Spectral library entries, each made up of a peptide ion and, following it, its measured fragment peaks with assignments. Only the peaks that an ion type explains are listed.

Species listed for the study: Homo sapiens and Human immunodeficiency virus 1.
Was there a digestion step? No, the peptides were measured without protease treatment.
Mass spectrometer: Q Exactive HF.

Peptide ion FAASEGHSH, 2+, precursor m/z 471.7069
110.072 = 0.23 <H immonium>
120.081 = 1.00 <F immonium>
156.077 = 0.17 <y1>
191.118 = 0.56 <a2>
219.113 = 0.49 <b2>
225.099 = 0.06 <y2-H2O>
243.110 = 0.06 <y2>
437.191 = 0.08 <y4>
653.265 = 0.15 <y6>
724.301 = 0.23 <y7>
Chance of being right: 0.99

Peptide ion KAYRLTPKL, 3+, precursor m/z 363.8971
84.081 = 1.00 <K-NH3 immonium>
86.096 = 0.57 <L/I immonium>
132.102 = 0.20 <y1>
136.076 = 0.03 <Y immonium>
183.113 = 0.02 <b2-NH3>
260.197 = 0.02 <y2>
357.250 = 0.05 <y3>
391.209 = 0.02 <internal-AYR>
406.742 = 0.01 <b7-H2O(2+)>
479.795 = 0.02 <b8(2+)>
502.277 = 0.02 <b4-NH3>
534.304 = 0.04 <internal-YRLT>
615.361 = 0.02 <b5-NH3>
715.425 = 0.02 <b6-H2O>
716.407 = 0.20 <b6-NH3>
733.436 = 0.08 <b6>
813.462 = 0.02 <b7-NH3>
830.488 = 0.16 <b7>
890.546 = 0.06 <y7>
941.556 = 0.06 <b8-NH3>
961.582 = 0.24 <y8>
1089.676 = 0.08 <parent>
Chance of being right: 0.99

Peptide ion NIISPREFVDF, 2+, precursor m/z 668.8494
120.081 = 0.26 <F immonium>
166.086 = 0.19 <y1>
173.129 = 0.02 <internal-IS-CO>
183.113 = 0.08 <internal-IS-H2O>
200.139 = 1.00 <a2>
201.123 = 0.05 <internal-IS>
228.135 = 0.46 <b2>
263.103 = 0.02 <y2-H2O>
277.118 = 0.02 <internal-EF>
281.113 = 0.14 <y2>
324.192 = 0.02 <b3-NH3>
341.218 = 0.10 <b3>
428.250 = 0.01 <b4>
744.367 = 0.04 <internal-PREFVD>
909.447 = 0.20 <y7>
957.515 = 0.05 <b8>
996.479 = 0.53 <y8>
1028.589 = 0.06 <a9>
1039.554 = 0.01 <b9-NH3>
1056.583 = 0.08 <b9>
1109.563 = 0.70 <y9>
1171.609 = 0.04 <b10>
Chance of being right: 0.99

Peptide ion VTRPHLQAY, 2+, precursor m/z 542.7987
84.044 = 0.09 <Q-NH3 immonium>
86.097 = 0.33 <L/I immonium>
101.071 = 0.13 <Q immonium>
110.071 = 0.07 <H immonium>
136.076 = 0.14 <Y immonium>
173.129 = 0.04 <a2>
182.081 = 0.44 <y1>
200.103 = 0.04 <internal-QA>
201.123 = 0.03 <b2>
235.119 = 0.03 <internal-PH>
242.150 = 0.08 <internal-LQ>
253.118 = 0.21 <y2>
313.187 = 0.03 <internal-LQA>
357.224 = 0.11 <b3>
363.166 = 0.11 <y3-H2O>
364.150 = 0.03 <y3-NH3>
381.177 = 0.03 <y3>
563.341 = 0.11 <a5>
591.336 = 0.48 <b5>
676.425 = 0.17 <a6>
704.420 = 0.50 <b6>
728.373 = 0.04 <y6>
804.481 = 0.18 <a7>
814.467 = 0.03 <b7-H2O>
832.480 = 1.00 <b7>
875.519 = 0.06 <a8>
884.472 = 0.03 <y7>
886.488 = 0.04 <b8-NH3>
903.517 = 0.36 <b8>
985.520 = 0.05 <y8>
1084.589 = 0.28 <parent>
Chance of being right: 0.99